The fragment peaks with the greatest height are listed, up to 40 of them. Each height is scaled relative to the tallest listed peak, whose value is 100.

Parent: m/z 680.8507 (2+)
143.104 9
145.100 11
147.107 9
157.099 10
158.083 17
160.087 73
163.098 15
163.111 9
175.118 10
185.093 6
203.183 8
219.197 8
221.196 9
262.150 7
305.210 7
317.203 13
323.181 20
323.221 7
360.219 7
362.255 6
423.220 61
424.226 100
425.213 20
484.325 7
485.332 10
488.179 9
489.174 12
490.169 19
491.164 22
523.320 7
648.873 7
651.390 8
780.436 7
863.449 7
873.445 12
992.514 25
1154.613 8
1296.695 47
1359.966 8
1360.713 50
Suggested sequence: (itraq8)-EM(ox)ELIYSR
Probability correct: 90%
Elemental formula: C52[13C]7H97N14[15N]O19S; Monoisotopic mass: 1359.7011 Da; Precursor mass error: -10.5 ppm; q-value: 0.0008; Source protein: Major vault protein (Mvp, Q9EQK5); Position in protein: 767-774; Species: Mus musculus; Precursor neutral mass: 1359.687 Da; Order not fixed by the main ion series: E1-M2
Interpreted peaks:
143.104 9 n/a
145.100 11 n/a
147.107 9 n/a
157.099 10 n/a
158.083 17 n/a
160.087 73 n/a
163.098 15 n/a
163.111 9 n/a
175.118 10 y1
185.093 6 n/a
203.183 8 n/a
219.197 8 n/a
221.196 9 n/a
262.150 7 y2
305.210 7 whole tag
317.203 13 n/a
323.181 20 n/a
323.221 7 n/a
360.219 7 n/a
362.255 6 n/a
423.220 61 n/a
424.226 100 n/a
425.213 20 y3
484.325 7 n/a
485.332 10 n/a
488.179 9 n/a
489.174 12 n/a
490.169 19 n/a
491.164 22 n/a
523.320 7 n/a
648.873 7 n/a
651.390 8 y5
780.436 7 y6
863.449 7 n/a
873.445 12 n/a
992.514 25 n/a
1154.613 8 n/a
1296.695 47 n/a
1359.966 8 n/a
1360.713 50 precursor

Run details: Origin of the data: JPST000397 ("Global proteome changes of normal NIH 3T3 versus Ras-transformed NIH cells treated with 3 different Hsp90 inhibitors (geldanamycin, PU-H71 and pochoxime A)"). organism=Mus musculus. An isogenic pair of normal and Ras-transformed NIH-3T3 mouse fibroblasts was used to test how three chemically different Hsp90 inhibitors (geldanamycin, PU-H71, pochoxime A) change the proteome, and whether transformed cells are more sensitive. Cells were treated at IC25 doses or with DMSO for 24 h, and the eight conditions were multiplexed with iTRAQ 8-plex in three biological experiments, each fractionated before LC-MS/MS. Sample conditions: material: cultured fibroblast cells; time: 24 h treatment; medium: DMEM with 10% fetal bovine serum; mixed in run: normal NIH-3T3 and Ras-transformed NIH-3T3 cells treated with vehicle (DMSO), geldanamycin, PU-H71 or pochoxime A. Digest: trypsin. MS/MS acquired on TripleTOF 5600.